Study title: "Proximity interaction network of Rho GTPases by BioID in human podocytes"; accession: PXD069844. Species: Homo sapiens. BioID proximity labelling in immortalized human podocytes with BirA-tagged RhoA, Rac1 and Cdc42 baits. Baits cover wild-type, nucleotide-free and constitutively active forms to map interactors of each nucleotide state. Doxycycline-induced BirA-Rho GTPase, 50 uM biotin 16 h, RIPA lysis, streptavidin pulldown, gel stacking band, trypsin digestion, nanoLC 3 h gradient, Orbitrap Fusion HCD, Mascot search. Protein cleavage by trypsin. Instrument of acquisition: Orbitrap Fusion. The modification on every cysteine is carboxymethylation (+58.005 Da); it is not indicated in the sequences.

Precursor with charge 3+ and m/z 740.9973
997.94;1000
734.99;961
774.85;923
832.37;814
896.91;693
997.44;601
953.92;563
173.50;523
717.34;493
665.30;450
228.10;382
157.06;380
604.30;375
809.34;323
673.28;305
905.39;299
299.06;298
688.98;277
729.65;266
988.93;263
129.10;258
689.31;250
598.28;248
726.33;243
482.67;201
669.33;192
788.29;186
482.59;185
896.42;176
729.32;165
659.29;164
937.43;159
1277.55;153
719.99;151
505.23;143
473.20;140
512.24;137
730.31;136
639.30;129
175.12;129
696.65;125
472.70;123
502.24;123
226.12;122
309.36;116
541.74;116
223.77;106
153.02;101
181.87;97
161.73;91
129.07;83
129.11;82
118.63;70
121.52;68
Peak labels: 175.12 [y(1) +R] | 505.23 [y(4) +ENS] | 604.30 [y(5) +V] | 905.39 [y(8) +GED] | 717.34 [y(12) 2+] | 774.85 [y(13) 2+ +D] | 832.37 [y(14) 2+ +D] | 896.42 [y(15) 2+ +K] | 953.92 [y(16) 2+ +D] | 997.44 [y(17) 2+ +S] | 665.30 [y(17) 3+] | 157.06 [b(1) +[Formyl]-Q] | 228.10 [b(2) +A] | 673.28 [b(6)] | 788.29 [b(7) +D] | 472.70 [b(8) 2+ +R] | 809.34 [b(14) 2+] | 988.93 [y(17)-NH3 2+] | 129.07 [a(1)] | 734.99 [precursor-H2O 3+] | 473.20 [b(8) 2+ 13C] | 997.94 [y(17) 2+ 13C]
Peptide matches:
#1 [Formyl]-QASDKDDRPFQGEDVENSR, probability 90%
Modifications: formylation on the N-terminus | Theoretical neutral mass: 2219.9679 Da | Explained intensity: 60% | Bonds covered: 12 of 18 | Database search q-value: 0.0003 | Protein match: Afadin (AFDN, P55196) | Protein positions: 179-197 | Taxon: Homo sapiens | Precursor neutral mass: 2219.970 Da